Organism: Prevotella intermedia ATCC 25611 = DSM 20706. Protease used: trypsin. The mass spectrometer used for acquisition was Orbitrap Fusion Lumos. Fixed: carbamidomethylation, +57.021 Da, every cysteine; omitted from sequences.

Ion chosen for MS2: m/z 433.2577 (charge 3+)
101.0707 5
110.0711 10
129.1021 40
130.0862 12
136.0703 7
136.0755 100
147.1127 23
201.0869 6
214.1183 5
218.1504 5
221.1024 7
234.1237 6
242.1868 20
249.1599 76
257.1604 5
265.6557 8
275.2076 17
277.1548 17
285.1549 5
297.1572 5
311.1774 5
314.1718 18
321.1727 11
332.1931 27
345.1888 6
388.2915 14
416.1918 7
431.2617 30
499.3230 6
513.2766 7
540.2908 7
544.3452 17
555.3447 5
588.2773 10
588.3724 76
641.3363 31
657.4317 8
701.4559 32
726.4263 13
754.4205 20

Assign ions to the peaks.
y(1) (147.1127) | y(2) (218.1504) | y(4) (332.1931) | y(5) (431.2617) | y(6) (544.3452) | y(7) (657.4317) | y(11)^2 (555.3447) | b(3) (345.1888) | b(5) (513.2766) | b(6) (641.3363) | b(6)^2 (321.1727) | b(7) (754.4205) | y(1)-H2O (129.1021) | y(1)-NH3 (130.0862) | y(3)-H2O (257.1604) | a(7) (726.4263) | int. VGG (214.1183) | int. VGGA (285.1549) | int. PAQ (297.1572) | imm Q (101.0707)

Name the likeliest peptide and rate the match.
TSRPAQLLVGGAK
Certainty: 0.99